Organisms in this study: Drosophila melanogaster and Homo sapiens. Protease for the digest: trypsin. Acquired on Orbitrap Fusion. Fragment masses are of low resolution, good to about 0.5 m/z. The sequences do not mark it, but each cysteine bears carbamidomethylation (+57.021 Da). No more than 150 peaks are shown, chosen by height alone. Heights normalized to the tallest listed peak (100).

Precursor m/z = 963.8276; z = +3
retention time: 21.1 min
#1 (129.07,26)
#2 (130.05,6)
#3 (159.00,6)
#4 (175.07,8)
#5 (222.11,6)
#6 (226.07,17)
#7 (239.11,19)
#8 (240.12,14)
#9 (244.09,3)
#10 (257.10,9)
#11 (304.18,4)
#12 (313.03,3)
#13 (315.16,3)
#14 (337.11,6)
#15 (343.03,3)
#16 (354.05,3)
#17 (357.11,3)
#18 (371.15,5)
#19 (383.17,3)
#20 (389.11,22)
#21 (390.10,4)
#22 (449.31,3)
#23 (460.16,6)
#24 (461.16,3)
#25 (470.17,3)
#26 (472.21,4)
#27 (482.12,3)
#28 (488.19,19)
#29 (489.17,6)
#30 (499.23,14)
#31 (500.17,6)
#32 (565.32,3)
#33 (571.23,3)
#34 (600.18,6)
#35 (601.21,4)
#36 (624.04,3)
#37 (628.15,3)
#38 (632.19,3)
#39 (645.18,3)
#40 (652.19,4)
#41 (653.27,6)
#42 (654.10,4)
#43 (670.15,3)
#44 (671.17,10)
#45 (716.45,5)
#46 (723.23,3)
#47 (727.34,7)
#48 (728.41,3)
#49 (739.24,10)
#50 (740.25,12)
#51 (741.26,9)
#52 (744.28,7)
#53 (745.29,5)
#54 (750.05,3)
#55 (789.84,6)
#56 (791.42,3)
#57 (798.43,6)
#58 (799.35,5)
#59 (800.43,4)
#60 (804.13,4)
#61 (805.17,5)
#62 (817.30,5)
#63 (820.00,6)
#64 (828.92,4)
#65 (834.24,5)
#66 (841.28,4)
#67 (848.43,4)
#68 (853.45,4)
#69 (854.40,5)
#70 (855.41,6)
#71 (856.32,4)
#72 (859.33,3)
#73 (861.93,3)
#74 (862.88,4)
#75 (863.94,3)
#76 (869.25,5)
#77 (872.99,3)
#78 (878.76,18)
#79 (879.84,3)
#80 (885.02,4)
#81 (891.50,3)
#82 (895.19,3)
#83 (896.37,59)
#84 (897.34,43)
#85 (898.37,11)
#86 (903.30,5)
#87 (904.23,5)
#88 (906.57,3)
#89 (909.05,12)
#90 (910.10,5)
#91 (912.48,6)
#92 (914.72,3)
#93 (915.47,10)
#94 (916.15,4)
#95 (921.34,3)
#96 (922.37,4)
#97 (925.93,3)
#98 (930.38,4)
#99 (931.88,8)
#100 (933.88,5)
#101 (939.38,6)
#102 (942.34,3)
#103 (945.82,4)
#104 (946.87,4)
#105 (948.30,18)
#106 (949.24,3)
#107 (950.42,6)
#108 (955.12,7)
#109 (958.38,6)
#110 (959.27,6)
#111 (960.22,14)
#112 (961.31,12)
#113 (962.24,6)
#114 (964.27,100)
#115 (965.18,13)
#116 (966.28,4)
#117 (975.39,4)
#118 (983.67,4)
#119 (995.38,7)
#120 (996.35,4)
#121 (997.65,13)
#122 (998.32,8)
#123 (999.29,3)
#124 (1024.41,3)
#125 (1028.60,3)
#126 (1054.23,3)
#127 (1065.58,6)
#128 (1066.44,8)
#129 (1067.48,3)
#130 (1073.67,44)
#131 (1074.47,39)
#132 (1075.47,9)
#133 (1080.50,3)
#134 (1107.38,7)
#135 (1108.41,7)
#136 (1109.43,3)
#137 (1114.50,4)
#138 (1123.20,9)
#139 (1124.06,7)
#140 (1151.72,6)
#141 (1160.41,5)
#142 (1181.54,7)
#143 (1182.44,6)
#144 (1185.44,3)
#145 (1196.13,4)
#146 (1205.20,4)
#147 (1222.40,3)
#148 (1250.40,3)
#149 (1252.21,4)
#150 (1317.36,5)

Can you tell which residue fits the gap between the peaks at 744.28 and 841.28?
For a gap of 97.00, the match is proline (P), with residue mass 97.05.

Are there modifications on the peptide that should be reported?
None to report.

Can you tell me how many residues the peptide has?
The peptide has 26 residues.

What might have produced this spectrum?
KQPQYVPTMPNSSHLDAVPQATPINR (confident, 99%)

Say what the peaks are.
{"896.37": "y8", "1073.67": "y20++", "897.34": "y8 M+1", "129.07": "b2++", "239.11": "b2-H2O", "878.76": "y24+++", "948.30": "b17++", "499.23": "y4", "997.65": "b18++", "909.05": "y17++", "671.17": "y6", "257.10": "b2", "1123.20": "y21++", "175.07": "y1", "1066.44": "y10", "744.28": "b6", "727.34": "b6-NH3", "995.38": "y9", "1181.54": "y11", "653.27": "y6-H2O", "855.41": "b15++", "337.11": "b3-NH3", "798.43": "b14++", "1182.44": "y11 M+1", "500.17": "y4 M+1", "600.18": "y5", "912.48": "b16++", "1317.36": "y24++", "996.35": "y9 M+1", "841.28": "b7", "1067.48": "y10 M+1", "728.41": "b6-NH3 M+1", "645.18": "b5", "354.05": "b3", "942.34": "b8"}